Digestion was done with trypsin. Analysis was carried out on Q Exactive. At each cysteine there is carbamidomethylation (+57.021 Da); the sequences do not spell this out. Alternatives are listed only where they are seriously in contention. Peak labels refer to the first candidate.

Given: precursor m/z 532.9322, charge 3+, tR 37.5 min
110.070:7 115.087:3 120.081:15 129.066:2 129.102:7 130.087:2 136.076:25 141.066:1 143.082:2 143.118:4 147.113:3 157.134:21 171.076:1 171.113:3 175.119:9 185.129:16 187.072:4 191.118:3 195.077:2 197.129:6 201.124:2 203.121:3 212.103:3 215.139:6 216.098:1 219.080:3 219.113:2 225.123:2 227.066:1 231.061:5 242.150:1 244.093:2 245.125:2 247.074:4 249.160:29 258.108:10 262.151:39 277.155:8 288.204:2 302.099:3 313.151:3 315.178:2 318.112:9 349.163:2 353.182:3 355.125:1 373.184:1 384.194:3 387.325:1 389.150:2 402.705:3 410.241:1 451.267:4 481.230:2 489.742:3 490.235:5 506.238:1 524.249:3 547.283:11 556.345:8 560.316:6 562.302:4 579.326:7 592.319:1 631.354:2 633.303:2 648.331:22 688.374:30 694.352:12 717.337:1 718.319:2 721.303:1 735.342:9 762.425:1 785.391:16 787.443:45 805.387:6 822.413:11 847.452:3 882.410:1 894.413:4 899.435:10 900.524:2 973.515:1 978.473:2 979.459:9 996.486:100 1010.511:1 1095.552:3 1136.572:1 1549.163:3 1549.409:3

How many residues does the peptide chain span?
It contains 15 residues.

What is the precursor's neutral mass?
1595.775 Da [(m/z − 1.00728) × 3].

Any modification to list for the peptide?
No, nothing to report.

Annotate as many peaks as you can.
110.070 immonium H
115.087 int. AA-CO
143.082 int. AA
143.118 int. GL-CO
157.134 a_2
171.113 int. GL
175.119 y_1
185.129 b_2
187.072 int. AD
197.129 int. VP
212.103 int. PN
219.080 int. DM-CO
245.125 y_2-NH3
247.074 int. DM
258.108 int. AAD
262.151 y_2
318.112 int. ADM
349.163 int. PNH
353.182 b_4-H2O
384.194 y_7-H2O^2
389.150 int. AADM
489.742 y_9-H2O^2
490.235 y_9-NH3^2
547.283 y_5
648.331 y_6
785.391 y_7
882.410 y_8-NH3
899.435 y_8
978.473 y_9-H2O
979.459 y_9-NH3
996.486 y_9
1095.552 y_10

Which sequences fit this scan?
#1 LAADMVPNHTGLDSR [high]
Apparently also in the isolation window: YIVGAGINTR (2+), giving b_2 277.155, y_5 560.316, y_6 631.354, y_7 688.374, y_8 787.443, y_9 900.524